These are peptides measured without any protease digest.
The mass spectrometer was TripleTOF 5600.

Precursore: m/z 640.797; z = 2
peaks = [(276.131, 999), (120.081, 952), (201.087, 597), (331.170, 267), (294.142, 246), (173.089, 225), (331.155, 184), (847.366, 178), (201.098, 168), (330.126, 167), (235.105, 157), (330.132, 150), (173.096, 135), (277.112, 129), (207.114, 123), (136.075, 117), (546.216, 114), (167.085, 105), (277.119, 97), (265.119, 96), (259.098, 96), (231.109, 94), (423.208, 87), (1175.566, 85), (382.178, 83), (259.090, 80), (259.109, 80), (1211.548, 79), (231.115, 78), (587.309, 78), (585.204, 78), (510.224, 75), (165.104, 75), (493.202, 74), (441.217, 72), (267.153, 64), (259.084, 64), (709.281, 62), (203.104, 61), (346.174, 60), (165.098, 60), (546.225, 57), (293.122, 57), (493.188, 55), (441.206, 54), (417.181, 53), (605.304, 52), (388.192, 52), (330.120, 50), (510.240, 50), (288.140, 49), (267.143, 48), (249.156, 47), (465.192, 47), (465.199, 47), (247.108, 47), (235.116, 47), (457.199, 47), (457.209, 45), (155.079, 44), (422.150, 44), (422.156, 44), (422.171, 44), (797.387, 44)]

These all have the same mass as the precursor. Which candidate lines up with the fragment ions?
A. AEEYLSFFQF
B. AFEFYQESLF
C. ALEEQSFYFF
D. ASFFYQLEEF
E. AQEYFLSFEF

AEEYLSFFQF, labeled A. The b and y ion matches total 5 for A, 0 for B, 0 for C, 0 for D and 0 for E.

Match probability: 0.99
Peaks accounted for:
m/z 120.08: imm F
m/z 201.09: b2
m/z 294.14: y2
m/z 173.09: a2
m/z 330.13: b3
m/z 136.08: imm Y
m/z 277.12: y2-NH3
m/z 382.18: internal SFF
m/z 441.22: y3
m/z 493.19: b4
m/z 465.20: a4
m/z 422.16: internal EEY